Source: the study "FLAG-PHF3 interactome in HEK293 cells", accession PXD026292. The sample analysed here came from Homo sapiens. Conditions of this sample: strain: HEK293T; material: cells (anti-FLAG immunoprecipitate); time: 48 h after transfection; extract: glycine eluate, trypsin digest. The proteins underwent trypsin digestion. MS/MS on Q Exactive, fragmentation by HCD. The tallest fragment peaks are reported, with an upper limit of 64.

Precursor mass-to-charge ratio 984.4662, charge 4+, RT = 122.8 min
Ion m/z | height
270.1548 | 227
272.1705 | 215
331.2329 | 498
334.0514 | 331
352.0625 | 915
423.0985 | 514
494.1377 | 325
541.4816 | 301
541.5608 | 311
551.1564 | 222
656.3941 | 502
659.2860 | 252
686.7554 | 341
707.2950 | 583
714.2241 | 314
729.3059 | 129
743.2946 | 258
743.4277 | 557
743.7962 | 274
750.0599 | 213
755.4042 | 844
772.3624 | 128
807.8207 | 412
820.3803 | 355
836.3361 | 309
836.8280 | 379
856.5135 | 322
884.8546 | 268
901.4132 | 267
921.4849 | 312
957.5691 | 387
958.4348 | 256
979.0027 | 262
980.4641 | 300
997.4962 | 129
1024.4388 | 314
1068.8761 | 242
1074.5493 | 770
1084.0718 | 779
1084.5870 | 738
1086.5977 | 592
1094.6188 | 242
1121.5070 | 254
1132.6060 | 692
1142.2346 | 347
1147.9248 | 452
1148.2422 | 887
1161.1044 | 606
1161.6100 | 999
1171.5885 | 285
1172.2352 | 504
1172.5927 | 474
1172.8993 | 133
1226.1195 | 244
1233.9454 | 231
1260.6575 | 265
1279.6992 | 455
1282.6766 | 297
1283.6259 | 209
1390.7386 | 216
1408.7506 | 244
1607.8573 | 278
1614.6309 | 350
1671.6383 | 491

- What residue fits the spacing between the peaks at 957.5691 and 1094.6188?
  Delta = 137.0497; match: histidine (H) (residue mass 137.0589).

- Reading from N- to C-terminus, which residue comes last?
  Lysine, i.e. K.

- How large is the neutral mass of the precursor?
  Neutral mass = 4 × (m/z − 1.00728) = 3933.836 Da.

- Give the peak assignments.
  331.2329 = y3, 334.0514 = b3-H2O, 352.0625 = b3, 423.0985 = b4, 494.1377 = b5, 551.1564 = b6, 656.3941 = y6, 659.2860 = int. PHATHD, 686.7554 = b13++, 714.2241 = b7, 743.2946 = b14++, 743.4277 = y7, 743.7962 = b14++ isotope, 755.4042 = y21+++, 807.8207 = b15++, 836.3361 = b16++, 856.5135 = y8, 884.8546 = b17++, 921.4849 = y17++, 957.5691 = y9, 979.0027 = y18++, 1074.5493 = y30+++, 1084.0718 = y20++, 1094.6188 = y10, 1132.6060 = y21++, 1147.9248 = y32+++, 1161.1044 = y22++, 1161.6100 = y22++ isotope, 1171.5885 = y33+++, 1279.6992 = y12, 1390.7386 = y13-NH3, 1607.8573 = y15, 1614.6309 = b15, 1671.6383 = b16

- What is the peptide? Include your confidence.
  C[+45.9877]SDAAGYPHATHDLEGPPLDAYSIQGQHTISPLDLAK, probability 0.99

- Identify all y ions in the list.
  y3, y6, y7, y8, y9, y10, y12, y15, y17, y18, y20, y21, y22, y30, y32 and y33.

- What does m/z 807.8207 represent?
  The peak at m/z 807.8207 is b15++: the first 15 residues (CSDAAGYPHATHDLE), charge 2+.

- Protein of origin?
  Poly(rC)-binding protein 1 (PCBP1, Q15365), residues 201 to 237.